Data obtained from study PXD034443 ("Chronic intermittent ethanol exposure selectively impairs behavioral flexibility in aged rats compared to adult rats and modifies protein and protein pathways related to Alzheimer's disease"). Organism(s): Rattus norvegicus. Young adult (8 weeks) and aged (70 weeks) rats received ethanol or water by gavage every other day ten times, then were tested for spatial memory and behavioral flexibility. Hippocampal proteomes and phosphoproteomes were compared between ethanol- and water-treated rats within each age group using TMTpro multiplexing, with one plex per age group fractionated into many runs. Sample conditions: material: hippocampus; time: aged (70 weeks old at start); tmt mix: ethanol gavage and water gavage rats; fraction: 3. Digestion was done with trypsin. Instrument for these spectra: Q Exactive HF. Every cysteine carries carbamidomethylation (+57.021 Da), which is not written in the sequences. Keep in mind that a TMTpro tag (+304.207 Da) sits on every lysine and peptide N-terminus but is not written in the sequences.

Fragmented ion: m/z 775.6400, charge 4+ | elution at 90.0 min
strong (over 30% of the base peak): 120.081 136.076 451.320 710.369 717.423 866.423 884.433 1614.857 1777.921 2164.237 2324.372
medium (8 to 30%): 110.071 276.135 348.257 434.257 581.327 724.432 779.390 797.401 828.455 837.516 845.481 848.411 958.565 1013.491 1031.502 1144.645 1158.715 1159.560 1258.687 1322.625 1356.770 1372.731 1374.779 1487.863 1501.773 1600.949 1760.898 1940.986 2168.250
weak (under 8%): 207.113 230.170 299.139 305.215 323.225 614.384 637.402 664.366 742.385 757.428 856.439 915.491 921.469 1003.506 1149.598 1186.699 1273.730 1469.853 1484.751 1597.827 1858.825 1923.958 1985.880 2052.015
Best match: EFESSFQYYLENNWLQHEK
Reliability: very high
Other possibilities: none in contention
Modifications: only the fixed ones
Chemical formula: C131[13C]14H205N29[15N]4O42
Theoretical neutral mass: 3098.5271 Da
Mass error: +1.2 ppm
Backbone bonds with an ion: 17 of 18
Protein match: Small ribosomal subunit protein mS29 (Dap3, A0A0G2K264)
Protein positions: 350-368
Species: Rattus norvegicus
Measured neutral mass: 3098.531 Da
Explained peaks: {"y(1) +K": 451.320, "y(3) +HE": 717.423, "y(4) +Q": 845.481, "y(5) +L": 958.565, "y(6) +W": 1144.645, "y(7) +N": 1258.687, "y(8) +N": 1372.731, "y(9) +E": 1501.773, "y(10) +L": 1614.857, "y(11) +Y": 1777.921, "y(12) +Y": 1940.986, "b(1) +E": 434.257, "b(2) +F": 581.327, "b(3) +E": 710.369, "b(4) +S": 797.401, "b(5) +S": 884.433, "b(6) +F": 1031.502, "b(7) +Q": 1159.560, "b(8) +Y": 1322.625, "y(4)-NH3": 828.455, "y(9)-NH3": 1484.751, "y(9)-H2O(2+)": 742.385, "y(10)-NH3": 1597.827, "y(11)-NH3": 1760.898, "y(12)-NH3": 1923.958, "y(13)-NH3": 2052.015, "b(4)-H2O": 779.390, "b(5)-H2O": 866.423, "b(6)-H2O": 1013.491, "a(5)": 856.439, "a(6)": 1003.506, "internal-FQ": 276.135, "imm. H": 110.071, "imm. F": 120.081, "imm. Y": 136.076, "whole tag": 305.215}